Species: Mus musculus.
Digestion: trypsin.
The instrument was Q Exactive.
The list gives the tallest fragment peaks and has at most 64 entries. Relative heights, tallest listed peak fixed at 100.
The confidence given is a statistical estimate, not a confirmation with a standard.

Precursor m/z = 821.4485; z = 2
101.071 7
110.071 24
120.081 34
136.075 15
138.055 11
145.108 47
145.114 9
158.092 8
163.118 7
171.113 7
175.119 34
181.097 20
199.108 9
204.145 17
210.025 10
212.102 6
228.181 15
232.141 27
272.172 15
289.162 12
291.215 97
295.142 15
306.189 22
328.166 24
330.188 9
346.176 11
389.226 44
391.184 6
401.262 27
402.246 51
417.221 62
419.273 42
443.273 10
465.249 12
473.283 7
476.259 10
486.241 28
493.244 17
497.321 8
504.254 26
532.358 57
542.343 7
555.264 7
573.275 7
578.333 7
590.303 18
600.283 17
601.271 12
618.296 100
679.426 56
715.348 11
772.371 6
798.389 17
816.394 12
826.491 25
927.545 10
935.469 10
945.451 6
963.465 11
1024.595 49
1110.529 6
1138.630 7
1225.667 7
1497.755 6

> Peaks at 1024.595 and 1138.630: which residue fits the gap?
Measured gap 114.035 versus residue mass 114.043: a match to asparagine (N).

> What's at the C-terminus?
Residue: lysine (K).

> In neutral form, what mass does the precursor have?
Evaluating 2 × (m/z − 1.00728) gives 1640.882 Da.

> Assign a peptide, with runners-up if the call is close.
{"[iTRAQ4plex]-SGQSNPTFFLQK[iTRAQ4plex]": "almost certain"}

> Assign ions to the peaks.
618.296: b5+, 291.215: y1+, 417.221: b3+, 532.358: y3+, 679.426: y4+, 402.246: y2-NH3+, 1024.595: y7+, 145.108: cleaved tag, 389.226: a3+, 419.273: y2+, 120.081: immonium F, 486.241: b4-H2O+, 232.141: b1+, 401.262: y2-H2O+, 504.254: b4+, 826.491: y5+, 328.166: int(PTF-H2O), 181.097: int(PT-H2O), 590.303: a5+, 600.283: b5-H2O+, 493.244: int(PTFF), 798.389: b7-H2O+, 204.145: a1+, 295.142: int(FF), 816.394: b7+, 601.271: b5-NH3+, 289.162: b2+, 346.176: int(PTF), 715.348: b6+, 963.465: b8+, 935.469: a8+, 927.545: y6+, 476.259: a4+, 199.108: int(PT), 1225.667: y9+, 101.071: immonium Q, 171.113: int(PT-CO), 1138.630: y8+, 945.451: b8-H2O+, 1110.529: b9+, 212.102: int(NP)

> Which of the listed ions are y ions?
y1, y2, y3, y4, y5, y6, y7, y8 and y9.